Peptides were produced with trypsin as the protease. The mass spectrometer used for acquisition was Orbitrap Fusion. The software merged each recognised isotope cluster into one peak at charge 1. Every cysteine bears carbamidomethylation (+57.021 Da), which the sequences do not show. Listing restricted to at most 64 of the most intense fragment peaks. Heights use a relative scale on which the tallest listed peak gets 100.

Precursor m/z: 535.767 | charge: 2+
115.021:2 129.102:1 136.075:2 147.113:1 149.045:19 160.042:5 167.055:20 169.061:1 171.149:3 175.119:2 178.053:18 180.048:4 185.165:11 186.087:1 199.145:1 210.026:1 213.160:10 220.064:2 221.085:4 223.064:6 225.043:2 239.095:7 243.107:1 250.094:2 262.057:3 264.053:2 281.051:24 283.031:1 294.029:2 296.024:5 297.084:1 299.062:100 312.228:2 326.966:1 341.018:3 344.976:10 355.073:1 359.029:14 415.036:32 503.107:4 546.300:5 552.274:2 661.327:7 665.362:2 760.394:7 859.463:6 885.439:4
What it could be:
1. GQGYLFTER - good
Modifications: none | Formula: C48H71N13O15 | Monoisotopic mass: 1069.5193 Da | Matched intensity: 4% | Bond coverage: 5 of 8 | Observed mass: 1069.519 Da
Marked peaks: 136.075 is imm Y | 169.061 is b2-NH3 | 175.119 is y1 | 186.087 is b2 | 243.107 is b3 | 552.274 is y4 | 665.362 is y5 | 885.439 is y7